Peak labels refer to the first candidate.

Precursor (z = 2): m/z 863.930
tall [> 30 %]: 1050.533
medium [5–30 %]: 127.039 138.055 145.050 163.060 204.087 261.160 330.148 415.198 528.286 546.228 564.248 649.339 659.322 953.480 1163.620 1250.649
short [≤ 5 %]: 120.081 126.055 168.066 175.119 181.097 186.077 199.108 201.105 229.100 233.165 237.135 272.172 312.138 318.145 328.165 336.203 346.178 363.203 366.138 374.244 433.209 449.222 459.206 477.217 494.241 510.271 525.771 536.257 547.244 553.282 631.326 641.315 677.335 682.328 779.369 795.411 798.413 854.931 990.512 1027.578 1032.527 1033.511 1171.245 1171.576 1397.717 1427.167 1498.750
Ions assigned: {"y1 +R": 175.12, "y2 +P": 272.17, "y5 +SGH": 553.28, "y6 +E": 682.33, "y7 +L": 795.41, "y9 +GT": 953.48, "y10 +P": 1050.53, "y10 2+": 525.77, "y11 +I": 1163.62, "y12 +S": 1250.65, "y13 +F": 1397.72, "y15 2+ +PT": 798.41, "b2 +MP": 229.10, "b3 +T": 330.15, "b4 +F": 477.22, "b5 +S": 564.25, "b6 +I": 677.34, "y4-NH3": 449.22, "y5-NH3": 536.26, "y10-H2O": 1032.53, "y10-NH3": 1033.51, "b3-H2O": 312.14, "b4-H2O": 459.21, "b6-H2O": 659.32, "a2": 201.11, "a6": 649.34, "parent-H2O 2+": 854.93, "internal PT-H2O": 181.10, "internal PT": 199.11, "internal PTF-H2O": 328.17, "internal PTF": 346.18, "internal PTFS": 433.21, "imm(F)": 120.08}
Proposed peptides:
1. MPTFSIPGTLESGHPR - 99%
Calculated mass: 1725.8508 Da
Matched intensity: 65%
Protein match: Sialic acid-binding Ig-like lectin 12 (SIGLEC12, Q96PQ1)
Residues: 274-289
Organism: Homo sapiens
Observed mass: 1725.845 Da

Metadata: Sample from Homo sapiens. MS/MS fragmentation: HCD.